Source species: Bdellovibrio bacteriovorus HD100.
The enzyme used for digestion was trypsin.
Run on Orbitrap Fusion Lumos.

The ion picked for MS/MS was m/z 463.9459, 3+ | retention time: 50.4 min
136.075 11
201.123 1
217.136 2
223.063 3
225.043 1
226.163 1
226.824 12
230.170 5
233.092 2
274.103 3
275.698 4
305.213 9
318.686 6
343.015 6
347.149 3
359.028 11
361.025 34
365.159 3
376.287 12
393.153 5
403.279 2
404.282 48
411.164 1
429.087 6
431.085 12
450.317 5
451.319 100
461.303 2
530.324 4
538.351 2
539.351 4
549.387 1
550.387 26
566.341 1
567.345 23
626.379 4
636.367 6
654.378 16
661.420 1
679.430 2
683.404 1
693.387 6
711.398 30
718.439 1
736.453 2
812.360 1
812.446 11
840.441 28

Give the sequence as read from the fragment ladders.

Precursor: m/z 463.9459; charge: 3+; neutral mass: 1388.816 Da.

With water plus a proton (19.018) as the starting point, the y ladder from the C-terminus reads:
y1 451.319: +432.301 = K(+304.21)
y2 550.387: +99.068 = V
y3 679.430: +129.043 = E
y4 736.453: +57.023 = G
MH+ - last y ion: 653.37 = residues left unassigned

b series, N-terminal end first, starting from the mass of a proton (1.007):
b1 404.282: +403.275 = V with the terminal +304.21
b2 567.345: +163.063 = Y
b3 654.378: +87.033 = S
b4 711.398: +57.020 = G
b5 840.441: +129.043 = E
Beyond the last b ion, up to the whole peptide (MH+, less water): 531.37 = a mass that would fit K(+304.21) + V

Calculated mass 1388.816 Da; matched peptide [TMTpro]-VYSGEVK[TMTpro].

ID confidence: secure, 99%
Peaks accounted for:
136.075  imm Y
226.163  y1^2+
274.103  int SGE
275.698  y2^2+
305.213  tag ion
376.287  a1
404.282  b1
451.319  y1
539.351  a2
550.387  y2
567.345  b2
626.379  a3
636.367  b3-H2O
654.378  b3
661.420  y3-H2O
679.430  y3
683.404  a4
693.387  b4-H2O
711.398  b4
718.439  y4-H2O
736.453  y4
812.446  a5
840.441  b5